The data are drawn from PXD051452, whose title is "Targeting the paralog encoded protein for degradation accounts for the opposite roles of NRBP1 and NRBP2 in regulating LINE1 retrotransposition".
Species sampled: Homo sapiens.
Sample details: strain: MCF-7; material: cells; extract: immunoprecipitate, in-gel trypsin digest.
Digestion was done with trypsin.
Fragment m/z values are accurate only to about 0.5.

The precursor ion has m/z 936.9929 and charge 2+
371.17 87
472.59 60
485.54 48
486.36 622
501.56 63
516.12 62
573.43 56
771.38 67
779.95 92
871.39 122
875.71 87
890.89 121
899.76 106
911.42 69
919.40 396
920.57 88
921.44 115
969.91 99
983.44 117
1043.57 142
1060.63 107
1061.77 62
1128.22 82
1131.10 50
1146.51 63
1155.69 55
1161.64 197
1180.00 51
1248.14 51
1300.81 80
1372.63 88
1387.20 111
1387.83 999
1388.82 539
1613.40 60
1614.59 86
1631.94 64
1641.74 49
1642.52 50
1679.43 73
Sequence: C(+57.02)VE(-18.01)DPETGLYLLQIIK (tentative); C(+57.02)VED(-18.01)PETGLYLLQIIK (doubtful)
The site of the modification is ambiguous.
Source protein: Epiplakin (EPPK1, P58107) | Taxon: Homo sapiens | Observed mass: 1871.971 Da
Peak identities (top candidate):
371.17 87 b3
472.59 60 ?
485.54 48 ?
486.36 622 b4
501.56 63 ?
516.12 62 ?
573.43 56 ?
771.38 67 ?
779.95 92 ?
871.39 122 ?
875.71 87 ?
890.89 121 ?
899.76 106 ?
911.42 69 ?
919.40 396 ?
920.57 88 ?
921.44 115 ?
969.91 99 ?
983.44 117 b9
1043.57 142 y9-NH3
1060.63 107 y9
1061.77 62 y9 isotope
1128.22 82 ?
1131.10 50 ?
1146.51 63 b10
1155.69 55 ?
1161.64 197 y10
1180.00 51 ?
1248.14 51 ?
1300.81 80 ?
1372.63 88 b12
1387.20 111 ?
1387.83 999 y12
1388.82 539 y12 isotope
1613.40 60 ?
1614.59 86 ?
1631.94 64 ?
1641.74 49 ?
1642.52 50 ?
1679.43 73 ?